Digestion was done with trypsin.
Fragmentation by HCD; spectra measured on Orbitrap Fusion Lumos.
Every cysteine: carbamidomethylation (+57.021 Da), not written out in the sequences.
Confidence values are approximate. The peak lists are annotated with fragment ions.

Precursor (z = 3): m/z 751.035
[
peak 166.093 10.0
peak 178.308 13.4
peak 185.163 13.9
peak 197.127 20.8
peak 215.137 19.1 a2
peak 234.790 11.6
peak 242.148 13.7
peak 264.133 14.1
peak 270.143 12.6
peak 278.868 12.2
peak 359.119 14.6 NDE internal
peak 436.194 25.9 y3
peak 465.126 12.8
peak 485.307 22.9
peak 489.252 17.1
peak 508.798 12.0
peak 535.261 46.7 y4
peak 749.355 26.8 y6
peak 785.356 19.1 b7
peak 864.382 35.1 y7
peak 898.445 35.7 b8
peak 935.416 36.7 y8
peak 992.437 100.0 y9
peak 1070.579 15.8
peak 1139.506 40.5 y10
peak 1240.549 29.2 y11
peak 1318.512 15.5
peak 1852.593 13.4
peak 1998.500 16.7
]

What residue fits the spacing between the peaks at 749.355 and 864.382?
Taking the difference yields 115.027, in agreement with aspartate (D), residue mass 115.027.

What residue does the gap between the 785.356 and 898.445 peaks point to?
The gap comes to 113.089. The residue that fits is leucine or isoleucine (L/I), residue mass 113.084.

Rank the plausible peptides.
ELANDELILTFGADDVVCTR
Match probability: 99%

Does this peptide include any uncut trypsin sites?
Count: 0.